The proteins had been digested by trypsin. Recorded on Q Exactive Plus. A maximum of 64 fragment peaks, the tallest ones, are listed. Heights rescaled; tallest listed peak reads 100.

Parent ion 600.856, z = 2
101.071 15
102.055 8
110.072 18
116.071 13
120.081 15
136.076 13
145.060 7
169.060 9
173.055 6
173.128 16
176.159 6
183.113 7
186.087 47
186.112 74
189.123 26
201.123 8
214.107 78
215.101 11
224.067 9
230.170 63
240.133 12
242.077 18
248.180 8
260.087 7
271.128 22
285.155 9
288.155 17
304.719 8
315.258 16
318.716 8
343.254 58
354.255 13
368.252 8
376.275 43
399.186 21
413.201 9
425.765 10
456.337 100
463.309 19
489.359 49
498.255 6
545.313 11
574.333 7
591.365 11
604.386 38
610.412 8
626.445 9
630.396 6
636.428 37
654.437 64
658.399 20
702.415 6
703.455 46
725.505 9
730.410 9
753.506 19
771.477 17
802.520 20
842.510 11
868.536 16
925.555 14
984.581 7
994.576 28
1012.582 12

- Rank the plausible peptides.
  [TMT6plex]-ILPTVDGSLG
Certainty: 99%

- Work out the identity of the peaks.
  189.123,y2 +LG
343.254,b1 +[TMT6plex]-I
456.337,b2 +L
654.437,b4 +PT
753.506,b5 +V
868.536,b6 +D
925.555,b7 +G
1012.582,b8 +S
636.428,b4-H2O
994.576,b8-H2O
315.258,a1
626.445,a4
242.077,int. DGS-H2O
260.087,int. DGS
413.201,int. PTVD
230.170,cleaved tag

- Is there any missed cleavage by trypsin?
  None present.

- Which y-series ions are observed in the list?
  y2.

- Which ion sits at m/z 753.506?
  At m/z 753.506: b5, corresponding to the first 5 residues (ILPTV), charge 1+.